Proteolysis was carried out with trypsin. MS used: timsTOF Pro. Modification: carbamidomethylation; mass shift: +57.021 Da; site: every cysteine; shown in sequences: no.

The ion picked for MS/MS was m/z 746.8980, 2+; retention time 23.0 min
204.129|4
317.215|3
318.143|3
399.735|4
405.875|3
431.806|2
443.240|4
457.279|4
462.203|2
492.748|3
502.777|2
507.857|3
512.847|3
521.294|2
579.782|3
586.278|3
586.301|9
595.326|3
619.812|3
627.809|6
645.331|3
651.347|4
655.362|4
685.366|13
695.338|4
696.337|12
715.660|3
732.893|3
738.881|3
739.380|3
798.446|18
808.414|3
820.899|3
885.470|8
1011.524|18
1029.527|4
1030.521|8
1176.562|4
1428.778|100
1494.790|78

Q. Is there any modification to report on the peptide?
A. Yes. Mods: oxidation on M11.

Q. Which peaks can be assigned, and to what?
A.
317.215	y3
695.338	y7
808.414	y8
586.301	b5
685.366	b6
798.446	b7
885.470	b8
443.240	b8^2
1029.527	b10
1176.562	b11
645.331	b12^2
457.279	y5-CH4SO
1011.524	b10-H2O
579.782	b11-H2O^2

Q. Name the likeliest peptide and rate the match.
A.
1. RNDTVVLSSGM[+15.9949]IGK	good

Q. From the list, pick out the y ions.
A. y3, y7 and y8.

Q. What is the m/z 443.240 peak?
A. The signal at m/z 443.240 is annotated b8^2: the first 8 residues (RNDTVVLS), charge 2+.

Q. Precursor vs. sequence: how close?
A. Referenced to the computed m/z of 746.8930, the error is +6.6 ppm.

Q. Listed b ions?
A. b5, b6, b7, b8, b10, b11 and b12.